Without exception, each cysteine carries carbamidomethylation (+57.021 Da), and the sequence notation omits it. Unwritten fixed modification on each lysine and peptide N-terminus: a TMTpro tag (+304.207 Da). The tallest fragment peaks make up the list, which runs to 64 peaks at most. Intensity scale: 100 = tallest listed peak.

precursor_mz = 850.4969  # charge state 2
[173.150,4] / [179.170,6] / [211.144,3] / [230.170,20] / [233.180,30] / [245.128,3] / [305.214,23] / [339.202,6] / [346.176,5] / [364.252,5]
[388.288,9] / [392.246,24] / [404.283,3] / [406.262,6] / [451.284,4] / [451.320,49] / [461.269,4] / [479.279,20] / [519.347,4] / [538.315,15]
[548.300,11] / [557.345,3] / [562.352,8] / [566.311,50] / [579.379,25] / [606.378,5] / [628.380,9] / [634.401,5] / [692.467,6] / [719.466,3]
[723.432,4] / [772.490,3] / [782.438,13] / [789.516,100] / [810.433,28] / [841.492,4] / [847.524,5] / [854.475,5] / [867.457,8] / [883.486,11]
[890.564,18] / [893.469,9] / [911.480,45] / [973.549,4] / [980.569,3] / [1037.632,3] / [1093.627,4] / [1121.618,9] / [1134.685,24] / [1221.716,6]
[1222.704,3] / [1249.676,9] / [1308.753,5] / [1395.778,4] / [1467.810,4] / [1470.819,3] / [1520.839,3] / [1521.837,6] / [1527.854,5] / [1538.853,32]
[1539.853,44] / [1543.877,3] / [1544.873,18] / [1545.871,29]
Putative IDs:
1. SSSPFTPLQK 99%
PTMs: only the fixed ones
Chemical formula: C65[13C]14H128N14[15N]4O22
Bond coverage: 9 of 9
Protein: U3 small nucleolar RNA-associated protein 25 homolog (UTP25, Q68CQ4)
Protein positions: 271-280
Residues whose order the peaks leave open: none
What each peak is: [(211.144, "internal PL"), (245.128, "internal PF"), (305.214, "tag ion"), (339.202, "internal PLQ"), (346.176, "internal PFT"), (364.252, "a1"), (392.246, "b1"), (451.284, "a2"), (451.320, "y1"), (461.269, "b2-H2O"), (479.279, "b2"), (538.315, "a3"), (548.300, "b3-H2O"), (562.352, "y2-NH3"), (566.311, "b3"), (579.379, "y2"), (692.467, "y3"), (772.490, "y4-NH3"), (782.438, "a5"), (789.516, "y4"), (810.433, "b5"), (841.492, "prec-H2O++"), (883.486, "a6"), (890.564, "y5"), (893.469, "b6-H2O"), (911.480, "b6"), (1037.632, "y6"), (1093.627, "a8"), (1121.618, "b8"), (1134.685, "y7"), (1221.716, "y8"), (1249.676, "b9"), (1308.753, "y9")]

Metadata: The biological material was derived from Homo sapiens. Protein cleavage by trypsin. Tandem mass spectra were obtained on Q Exactive HF by means of HCD fragmentation.